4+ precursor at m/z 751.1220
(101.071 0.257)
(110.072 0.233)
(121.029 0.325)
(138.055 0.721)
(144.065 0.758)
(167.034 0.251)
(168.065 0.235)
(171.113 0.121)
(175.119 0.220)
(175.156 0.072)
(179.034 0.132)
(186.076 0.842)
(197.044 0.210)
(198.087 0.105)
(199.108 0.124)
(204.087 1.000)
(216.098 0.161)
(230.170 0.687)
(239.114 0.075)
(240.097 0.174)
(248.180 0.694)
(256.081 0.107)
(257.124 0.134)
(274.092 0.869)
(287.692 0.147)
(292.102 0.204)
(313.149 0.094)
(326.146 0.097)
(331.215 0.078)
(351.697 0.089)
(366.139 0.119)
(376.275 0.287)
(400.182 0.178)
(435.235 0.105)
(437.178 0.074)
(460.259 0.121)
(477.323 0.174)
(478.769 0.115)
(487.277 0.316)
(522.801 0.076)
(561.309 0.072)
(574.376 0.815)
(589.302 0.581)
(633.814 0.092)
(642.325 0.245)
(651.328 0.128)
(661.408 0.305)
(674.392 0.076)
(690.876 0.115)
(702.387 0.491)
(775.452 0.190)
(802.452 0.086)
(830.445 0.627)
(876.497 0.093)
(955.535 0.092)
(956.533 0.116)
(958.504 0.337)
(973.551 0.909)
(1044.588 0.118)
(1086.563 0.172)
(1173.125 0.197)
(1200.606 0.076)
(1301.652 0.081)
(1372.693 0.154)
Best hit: [+229.1629]-TEELQQQNTAPTNSPTK[+229.1629], carrying O-linked sugar of composition HexNAc1Hex1NeuAc1 (+656.228 Da) at an undetermined site
Estimated confidence: 90%
Measured neutral mass: 3000.459 Da
Assigned peaks:
* 101.071 = imm. Q
* 138.055 = HexNAc fragment oxonium
* 144.065 = HexNAc fragment oxonium
* 168.065 = HexNAc-2H2O oxonium
* 171.113 = internal PT-CO
* 186.076 = HexNAc-H2O oxonium
* 198.087 = internal NT-H2O
* 199.108 = internal PT
* 204.087 = HexNAc oxonium
* 216.098 = internal NT
* 230.170 = whole tag
* 257.124 = internal QQ
* 274.092 = NeuAc-H2O oxonium
* 287.692 = y3 2+
* 292.102 = NeuAc oxonium
* 313.149 = internal PTN
* 331.215 = b1
* 366.139 = HexHexNAc oxonium
* 376.275 = y1
* 400.182 = internal PTNS
* 460.259 = b2
* 477.323 = y2
* 478.769 = y7-NH3 2+
* 487.277 = y7 2+
* 522.801 = y8 2+
* 561.309 = a3
* 574.376 = y3
* 589.302 = b3
* 661.408 = y4
* 674.392 = a4
* 702.387 = b4
* 775.452 = y5
* 802.452 = a5
* 830.445 = b5
* 876.497 = y6
* 955.535 = y7-H2O
* 956.533 = y7-NH3
* 958.504 = b6
* 973.551 = y7
* 1044.588 = y8
* 1086.563 = b7
* 1173.125 = Y0 2+
* 1200.606 = b8
* 1301.652 = b9
* 1372.693 = b10

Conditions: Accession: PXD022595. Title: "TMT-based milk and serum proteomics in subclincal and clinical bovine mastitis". The sample derives from Bos taurus. Peptides were generated by digestion with trypsin. Mass spectrometer used: Q Exactive.